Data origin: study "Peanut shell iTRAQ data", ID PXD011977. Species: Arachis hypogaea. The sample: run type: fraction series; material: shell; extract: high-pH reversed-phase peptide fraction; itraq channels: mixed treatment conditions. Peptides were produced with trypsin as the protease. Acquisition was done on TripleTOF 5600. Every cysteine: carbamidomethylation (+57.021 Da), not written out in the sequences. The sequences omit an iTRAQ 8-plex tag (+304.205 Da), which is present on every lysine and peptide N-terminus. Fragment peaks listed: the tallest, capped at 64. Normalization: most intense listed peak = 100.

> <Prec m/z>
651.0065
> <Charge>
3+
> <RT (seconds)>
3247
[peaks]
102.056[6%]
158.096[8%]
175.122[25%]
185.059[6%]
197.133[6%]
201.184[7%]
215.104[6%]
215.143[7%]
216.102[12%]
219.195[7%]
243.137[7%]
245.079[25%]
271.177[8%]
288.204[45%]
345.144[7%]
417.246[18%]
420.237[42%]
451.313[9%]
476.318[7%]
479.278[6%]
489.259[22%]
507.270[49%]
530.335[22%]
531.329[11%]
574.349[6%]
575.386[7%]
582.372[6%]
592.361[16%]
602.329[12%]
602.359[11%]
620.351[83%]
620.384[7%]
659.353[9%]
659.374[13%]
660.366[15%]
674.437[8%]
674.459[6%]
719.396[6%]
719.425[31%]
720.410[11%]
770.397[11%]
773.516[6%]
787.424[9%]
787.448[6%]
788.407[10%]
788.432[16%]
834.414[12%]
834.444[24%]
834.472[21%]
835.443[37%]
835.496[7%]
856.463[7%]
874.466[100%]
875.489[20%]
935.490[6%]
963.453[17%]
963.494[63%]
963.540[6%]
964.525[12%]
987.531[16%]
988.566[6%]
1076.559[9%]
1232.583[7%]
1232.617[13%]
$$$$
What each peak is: immonium E = 102.056, y1 = 175.122, internal-VD = 215.104, internal-DE = 245.079, y2-NH3 = 271.177, y2 = 288.204, y3 = 417.246, b1 = 420.237, a2 = 479.278, b2-H2O = 489.259, b2 = 507.270, y4 = 530.335, a3 = 592.361, b3 = 620.351, y5 = 659.374, b4 = 719.425, y6-NH3 = 770.397, y6 = 787.424, y6 isotope = 788.432, b5 = 834.444, b5 isotope = 835.443, y7-H2O = 856.463, y7 = 874.466, b6 = 963.494, y8 = 987.531, b7 = 1076.559
Ranked matches: {"DSLVDELSQELELR picked at isotope +1": "highly likely"}
Mods: only the fixed ones | Chemical formula: C76[13C]7H140N21[15N]O31 | Theoretical neutral mass: 1949.0260 Da